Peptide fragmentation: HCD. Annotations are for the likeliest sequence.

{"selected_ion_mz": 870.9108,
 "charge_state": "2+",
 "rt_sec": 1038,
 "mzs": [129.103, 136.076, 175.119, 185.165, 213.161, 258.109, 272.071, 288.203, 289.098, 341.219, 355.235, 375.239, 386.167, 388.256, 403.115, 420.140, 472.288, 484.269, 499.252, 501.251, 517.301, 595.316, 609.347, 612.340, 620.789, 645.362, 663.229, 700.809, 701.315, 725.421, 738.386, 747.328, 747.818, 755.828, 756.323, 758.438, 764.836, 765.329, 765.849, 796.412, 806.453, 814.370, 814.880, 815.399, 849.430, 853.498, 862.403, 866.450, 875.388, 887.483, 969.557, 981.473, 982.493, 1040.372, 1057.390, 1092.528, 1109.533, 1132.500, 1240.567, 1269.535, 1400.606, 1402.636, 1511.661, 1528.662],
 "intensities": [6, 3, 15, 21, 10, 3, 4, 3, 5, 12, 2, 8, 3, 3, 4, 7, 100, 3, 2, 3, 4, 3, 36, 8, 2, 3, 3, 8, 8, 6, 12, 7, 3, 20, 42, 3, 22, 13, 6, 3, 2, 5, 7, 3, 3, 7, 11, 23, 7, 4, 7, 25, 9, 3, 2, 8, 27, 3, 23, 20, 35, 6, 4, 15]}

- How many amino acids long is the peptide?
  Residue count: 14.

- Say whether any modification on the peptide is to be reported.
  Yes, this peptide carries carbamidomethylation on C4.

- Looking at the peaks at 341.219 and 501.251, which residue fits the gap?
  The distance between the peaks is 160.032, which fits the residue mass of cysteine (C) with carbamidomethylation, 160.031.

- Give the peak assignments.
  175.119 → y1 +R
288.203 → y2 +I
375.239 → y3 +S
472.288 → y4 +P
609.347 → y5 +H
738.386 → y6 +E
866.450 → y7 +Q
981.473 → y8 +D
1109.533 → y9 +Q
1240.567 → y10 +M
620.789 → y10 2+
1400.606 → y11 +C[+57.0215]
700.809 → y11 2+
1528.662 → y12 +Q
764.836 → y12 2+
814.370 → y13 2+ +V
213.161 → b2 +LV
341.219 → b3 +Q
501.251 → b4 +C[+57.0215]
1269.535 → b10
755.828 → y12-H2O 2+
756.323 → y12-NH3 2+
185.165 → a2
862.403 → precursor-NH3 2+
258.109 → internal QE
289.098 → internal QC[+57.0215]
420.140 → internal QC[+57.0215]M
701.315 → y11 2+ isotope

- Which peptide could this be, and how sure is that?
  LVQC[+57.0215]MQDQEHPSIR (0.99)

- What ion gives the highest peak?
  Ion: y4. m/z: 472.288. Corresponds to the last 4 residues (PSIR), charge 1+.

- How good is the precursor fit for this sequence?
  Error -0.7 ppm vs. calculated m/z 870.9114.